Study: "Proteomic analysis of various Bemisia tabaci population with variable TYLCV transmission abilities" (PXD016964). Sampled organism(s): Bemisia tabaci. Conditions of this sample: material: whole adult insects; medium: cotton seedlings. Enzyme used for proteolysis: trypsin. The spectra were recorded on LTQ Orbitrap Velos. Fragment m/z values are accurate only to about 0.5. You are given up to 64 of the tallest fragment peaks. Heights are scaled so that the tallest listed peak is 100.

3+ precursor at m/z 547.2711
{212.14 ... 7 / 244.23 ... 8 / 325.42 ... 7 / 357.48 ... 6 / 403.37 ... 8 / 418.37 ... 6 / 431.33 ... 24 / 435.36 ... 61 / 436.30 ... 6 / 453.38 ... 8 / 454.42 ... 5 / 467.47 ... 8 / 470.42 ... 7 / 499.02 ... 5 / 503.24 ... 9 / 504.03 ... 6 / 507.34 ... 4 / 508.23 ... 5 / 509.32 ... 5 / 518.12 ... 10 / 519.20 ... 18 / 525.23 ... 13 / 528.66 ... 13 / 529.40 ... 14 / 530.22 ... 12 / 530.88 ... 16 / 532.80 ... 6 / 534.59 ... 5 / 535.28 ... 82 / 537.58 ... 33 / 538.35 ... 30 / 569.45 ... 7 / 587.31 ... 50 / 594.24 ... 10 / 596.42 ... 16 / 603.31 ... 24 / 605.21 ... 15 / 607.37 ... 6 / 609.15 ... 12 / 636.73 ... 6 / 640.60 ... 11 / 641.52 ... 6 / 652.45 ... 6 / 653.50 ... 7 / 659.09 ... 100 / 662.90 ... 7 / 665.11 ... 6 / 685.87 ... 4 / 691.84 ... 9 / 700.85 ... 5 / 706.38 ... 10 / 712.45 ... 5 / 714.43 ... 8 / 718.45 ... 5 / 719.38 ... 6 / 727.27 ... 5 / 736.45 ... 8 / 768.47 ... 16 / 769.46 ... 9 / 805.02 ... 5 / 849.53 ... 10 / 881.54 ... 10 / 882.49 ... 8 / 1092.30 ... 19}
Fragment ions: 435.36 y_3 +PYR | 605.21 y_5 +GI | 706.38 y_6 +T | 418.37 y_7++ +E | 596.42 y_10++ +LNE | 403.37 b_7++ | 467.47 b_8++ +E | 518.12 b_9++ +T | 1092.30 b_10 +G | 603.31 b_11++ +I | 587.31 y_5-H2O | 530.88 y_9-H2O++ | 509.32 b_9-H2O++ | 537.58 b_10-H2O++ | 594.24 b_11-H2O++ | 436.30 y_3 13C
Hits:
1. EYGVLNEETGIPYR: 90%
Mods: none; Chemical formula: C73H110N18O25; Monoisotopic mass: 1638.7890 Da; Explained intensity: 34%; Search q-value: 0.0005; Neutral mass: 1638.791 Da; Order not shown by the fragments: E1-V4, L5-E7, P12-R14